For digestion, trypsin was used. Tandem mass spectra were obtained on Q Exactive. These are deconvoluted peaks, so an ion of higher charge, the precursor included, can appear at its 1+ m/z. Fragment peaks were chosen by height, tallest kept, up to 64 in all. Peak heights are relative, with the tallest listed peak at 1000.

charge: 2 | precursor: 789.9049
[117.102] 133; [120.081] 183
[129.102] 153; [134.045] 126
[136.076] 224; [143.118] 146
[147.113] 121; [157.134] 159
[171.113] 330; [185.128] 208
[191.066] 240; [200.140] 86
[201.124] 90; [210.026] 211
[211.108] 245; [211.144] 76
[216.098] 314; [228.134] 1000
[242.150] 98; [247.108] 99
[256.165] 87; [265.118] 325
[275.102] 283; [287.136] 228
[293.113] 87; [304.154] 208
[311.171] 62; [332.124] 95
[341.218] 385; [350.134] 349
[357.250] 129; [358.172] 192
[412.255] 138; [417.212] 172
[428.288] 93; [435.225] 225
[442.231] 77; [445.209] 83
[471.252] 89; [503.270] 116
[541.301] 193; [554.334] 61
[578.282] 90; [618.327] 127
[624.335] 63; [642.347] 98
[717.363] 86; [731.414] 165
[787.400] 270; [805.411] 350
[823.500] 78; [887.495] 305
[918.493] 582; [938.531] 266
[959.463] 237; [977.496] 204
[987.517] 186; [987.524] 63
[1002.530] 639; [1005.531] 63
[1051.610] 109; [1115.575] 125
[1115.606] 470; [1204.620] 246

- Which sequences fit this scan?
  VQLAETYLSQAALGD - confident, 99%

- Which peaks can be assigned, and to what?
  228.134 -> b2, 918.493 -> b8, 341.218 -> b3, 805.411 -> b7, 787.400 -> b7-18, 1204.620 -> b11, 211.108 -> b2-17, 191.066 -> y2, 287.136 -> internal-SQA, 136.076 -> Y immonium, 304.154 -> y3, 541.301 -> b5, 358.172 -> internal-SQAA, 987.517 -> b9-18, 412.255 -> b4, 134.045 -> y1, 1115.575 -> b10-18, 642.347 -> b6, 242.150 -> internal-ALG, 256.165 -> internal-AAL, 200.140 -> a2, 442.231 -> internal-QLAE, 624.335 -> b6-18, 1005.531 -> b9

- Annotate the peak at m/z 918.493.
  The ion b8 gives the peak at m/z 918.493; it corresponds to the first 8 residues (VQLAETYL), charge 1+.